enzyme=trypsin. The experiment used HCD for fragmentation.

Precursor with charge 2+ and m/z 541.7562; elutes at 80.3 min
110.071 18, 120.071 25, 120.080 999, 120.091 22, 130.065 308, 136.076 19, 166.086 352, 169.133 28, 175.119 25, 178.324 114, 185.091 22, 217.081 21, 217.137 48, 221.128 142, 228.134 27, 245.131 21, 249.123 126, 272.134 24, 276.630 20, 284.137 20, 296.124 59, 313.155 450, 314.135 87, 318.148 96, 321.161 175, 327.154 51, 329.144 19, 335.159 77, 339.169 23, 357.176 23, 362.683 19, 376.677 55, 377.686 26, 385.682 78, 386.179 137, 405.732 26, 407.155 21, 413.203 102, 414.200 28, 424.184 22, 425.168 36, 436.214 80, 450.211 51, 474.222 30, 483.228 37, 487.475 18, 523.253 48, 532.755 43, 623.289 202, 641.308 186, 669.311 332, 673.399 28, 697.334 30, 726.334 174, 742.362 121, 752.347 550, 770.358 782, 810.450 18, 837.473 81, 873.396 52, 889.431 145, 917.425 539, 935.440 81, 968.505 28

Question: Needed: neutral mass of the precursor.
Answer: That works out to 1081.498 Da: (m/z − 1.00728) × 2.

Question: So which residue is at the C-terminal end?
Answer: Phenylalanine, symbol F.

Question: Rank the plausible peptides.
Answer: RDNPWTFF (firm, 99%)

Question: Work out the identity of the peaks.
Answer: imm F = 120.080 | y1+ = 166.086 | TF-CO internal = 221.128 | TF internal = 249.123 | b2+ = 272.134 | PW internal = 284.137 | y2+ = 313.155 | b5++ = 335.159 | b6-H2O++ = 376.677 | b6++ = 385.682 | b3+ = 386.179 | y3+ = 414.200 | b7-H2O++ = 450.211 | b4+ = 483.228 | prec-H2O++ = 532.755 | b5+ = 669.311 | y5+ = 697.334 | a6+ = 742.362 | b6-H2O+ = 752.347 | b6+ = 770.358 | a7+ = 889.431 | b7+ = 917.425

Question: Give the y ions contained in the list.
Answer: y1, y2, y3 and y5.

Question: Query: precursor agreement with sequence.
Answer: The calculated m/z equals 541.7563; accordingly, the error equals -0.3 ppm.

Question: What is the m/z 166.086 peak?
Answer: The peak at m/z 166.086 is assigned to y1+, which represents the last residue (F), charge 1+.

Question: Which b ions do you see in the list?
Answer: b2, b3, b4, b5, b6 and b7.